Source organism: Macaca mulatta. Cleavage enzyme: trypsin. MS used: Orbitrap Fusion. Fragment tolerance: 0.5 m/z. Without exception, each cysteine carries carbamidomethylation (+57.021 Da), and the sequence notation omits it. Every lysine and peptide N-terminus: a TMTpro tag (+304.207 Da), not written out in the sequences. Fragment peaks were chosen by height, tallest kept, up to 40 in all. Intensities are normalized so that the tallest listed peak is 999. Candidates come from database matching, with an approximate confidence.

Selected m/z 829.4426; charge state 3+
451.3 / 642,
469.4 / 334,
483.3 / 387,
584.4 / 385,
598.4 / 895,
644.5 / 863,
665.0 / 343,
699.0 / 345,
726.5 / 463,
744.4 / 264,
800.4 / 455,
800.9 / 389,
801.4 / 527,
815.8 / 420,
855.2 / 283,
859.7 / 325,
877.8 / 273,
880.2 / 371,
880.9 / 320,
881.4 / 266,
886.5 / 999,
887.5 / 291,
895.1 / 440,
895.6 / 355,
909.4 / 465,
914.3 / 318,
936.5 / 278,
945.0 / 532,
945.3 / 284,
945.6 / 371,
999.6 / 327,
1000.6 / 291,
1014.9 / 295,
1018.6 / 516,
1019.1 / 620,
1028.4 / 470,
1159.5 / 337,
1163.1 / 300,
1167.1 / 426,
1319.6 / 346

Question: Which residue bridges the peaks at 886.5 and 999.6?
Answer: The interval measures 113.1 and matches leucine or isoleucine (L/I), residue mass 113.1.

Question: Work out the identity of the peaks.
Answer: y(1) at 451.3, b(6)(2+) at 483.3, b(8)(2+) at 584.4, y(2) at 598.4, b(3) at 644.5, y(3) at 726.5, b(10)(2+) at 744.4, b(11)(2+) at 801.4, b(12)(2+) at 880.9, y(4) at 886.5, y(4) 13C at 887.5, b(13)(2+) at 945.0, y(5) at 999.6, b(14)(2+) at 1018.6, y(6) at 1159.5, y(7) at 1319.6

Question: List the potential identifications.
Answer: LILPSHMACCLCQFK [99%]

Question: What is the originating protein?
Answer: LRRC37A/B like protein 1 C-terminal domain-containing protein (LOC716147, A0A5F8A484), residues 766 to 780 (not unique: other genes encoding it, 3).

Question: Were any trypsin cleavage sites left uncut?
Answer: Zero.

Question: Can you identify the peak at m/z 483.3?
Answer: The m/z 483.3 peak is b(6)(2+), meaning the first 6 residues (LILPSH), charge 2+.

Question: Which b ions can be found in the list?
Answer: b3, b6, b8, b10, b11, b12, b13 and b14.